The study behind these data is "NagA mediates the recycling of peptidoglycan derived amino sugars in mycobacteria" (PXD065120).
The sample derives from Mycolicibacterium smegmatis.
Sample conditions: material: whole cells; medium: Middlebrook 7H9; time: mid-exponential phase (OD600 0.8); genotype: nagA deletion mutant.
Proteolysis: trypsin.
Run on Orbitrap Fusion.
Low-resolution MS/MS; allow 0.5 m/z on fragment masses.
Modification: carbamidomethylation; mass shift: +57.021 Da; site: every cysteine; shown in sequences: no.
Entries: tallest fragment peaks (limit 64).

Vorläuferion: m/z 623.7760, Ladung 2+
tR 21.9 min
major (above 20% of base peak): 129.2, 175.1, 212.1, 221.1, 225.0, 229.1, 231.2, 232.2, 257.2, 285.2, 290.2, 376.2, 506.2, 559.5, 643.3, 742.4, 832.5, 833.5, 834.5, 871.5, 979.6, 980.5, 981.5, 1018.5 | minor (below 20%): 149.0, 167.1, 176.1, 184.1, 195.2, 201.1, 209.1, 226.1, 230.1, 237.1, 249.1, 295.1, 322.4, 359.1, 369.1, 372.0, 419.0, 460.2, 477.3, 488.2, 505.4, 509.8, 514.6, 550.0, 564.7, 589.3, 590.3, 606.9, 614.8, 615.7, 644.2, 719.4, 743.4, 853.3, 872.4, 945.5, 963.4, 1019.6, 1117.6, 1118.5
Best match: NNFEVHSEDR
Est. probability: 99%
Other candidates: -
Mods: none; Formula: C51H75N17O20; Monoisotopic mass: 1245.5374 Da; Mass error: +0.0 ppm; Explained intensity: 37%; From protein: Probable allantoicase (alc, I7FL39); Organism: Mycolicibacterium smegmatis
Fragment matches:
ion	m/z
y1	175.1
a2	201.1
b2-NH3	212.1
b2	229.1
y2	290.2
y5++	322.4
b3-NH3	359.1
y6++	372.0
b3	376.2
a4	477.3
b4-NH3	488.2
y4	506.2
y8++	509.8
p-H2O++	614.8
y5	643.3
y5 iso1	644.2
y6	742.4
y6 iso1	743.4
y7-H2O	853.3
y7	871.5
y7 iso1	872.4
y8	1018.5
y8 iso1	1019.6